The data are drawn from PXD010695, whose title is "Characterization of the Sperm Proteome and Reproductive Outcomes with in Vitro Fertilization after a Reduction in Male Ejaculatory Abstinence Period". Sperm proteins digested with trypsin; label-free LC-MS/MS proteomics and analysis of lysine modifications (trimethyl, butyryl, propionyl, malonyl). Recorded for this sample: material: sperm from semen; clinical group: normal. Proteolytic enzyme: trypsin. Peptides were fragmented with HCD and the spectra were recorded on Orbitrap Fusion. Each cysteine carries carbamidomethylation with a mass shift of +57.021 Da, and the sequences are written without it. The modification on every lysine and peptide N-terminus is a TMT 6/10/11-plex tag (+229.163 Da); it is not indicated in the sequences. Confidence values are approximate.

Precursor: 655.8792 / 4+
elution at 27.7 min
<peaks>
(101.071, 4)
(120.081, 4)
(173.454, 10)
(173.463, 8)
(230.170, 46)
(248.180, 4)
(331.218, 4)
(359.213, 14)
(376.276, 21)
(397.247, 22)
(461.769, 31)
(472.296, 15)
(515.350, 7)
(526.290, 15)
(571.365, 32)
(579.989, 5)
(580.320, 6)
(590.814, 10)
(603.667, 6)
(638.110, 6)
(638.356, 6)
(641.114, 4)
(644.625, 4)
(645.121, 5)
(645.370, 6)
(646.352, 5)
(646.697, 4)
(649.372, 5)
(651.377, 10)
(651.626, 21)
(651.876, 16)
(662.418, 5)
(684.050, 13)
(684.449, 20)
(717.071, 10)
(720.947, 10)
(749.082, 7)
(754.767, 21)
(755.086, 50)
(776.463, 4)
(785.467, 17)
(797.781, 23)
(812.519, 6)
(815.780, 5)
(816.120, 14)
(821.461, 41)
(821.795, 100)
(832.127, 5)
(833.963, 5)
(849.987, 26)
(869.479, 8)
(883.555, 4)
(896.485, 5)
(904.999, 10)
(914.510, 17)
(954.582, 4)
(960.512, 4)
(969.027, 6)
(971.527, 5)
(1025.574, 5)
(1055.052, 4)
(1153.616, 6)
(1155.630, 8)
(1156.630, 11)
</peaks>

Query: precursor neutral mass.
The m/z less the proton mass (1.00728), all multiplied by 4, is 2619.488 Da.

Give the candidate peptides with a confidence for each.
ELVLQAAKEEEENFRK (confidence 0.99)

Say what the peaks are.
376.276 y1
397.247 y4(2+)
461.769 y5(2+)
526.290 y6(2+)
590.814 y7(2+)
833.963 y9(2+)
869.479 y10(2+)
579.989 y10(3+)
904.999 y11(2+)
603.667 y11(3+)
969.027 y12(2+)
646.352 y12(3+)
1025.574 y13(2+)
684.050 y13(3+)
717.071 y14(3+)
754.767 y15(3+)
359.213 b1
472.296 b2
571.365 b3
684.449 b4
954.582 b7
720.947 b9(2+)
785.467 b10(2+)
849.987 b11(2+)
914.510 b12(2+)
971.527 b13(2+)
749.082 b15(3+)
515.350 y2-NH3
662.418 y3-NH3
776.463 y4-NH3
896.485 y11-NH3(2+)
960.512 y12-NH3(2+)
331.218 a1
651.377 precursor-H2O(4+)
651.626 precursor-NH3(4+)
101.071 Imm-Q
120.081 Imm-F
230.170 tag ion
580.320 y10(3+) M+1
651.876 precursor-NH3(4+) M+1

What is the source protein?
Meiosis-specific nuclear structural protein 1 (MNS1, Q8NEH6), residues 362 to 377.

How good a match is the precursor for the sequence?
Referenced to the computed m/z of 655.8783, the error is +1.4 ppm.

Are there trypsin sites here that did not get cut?
2 found, after K8 and R15.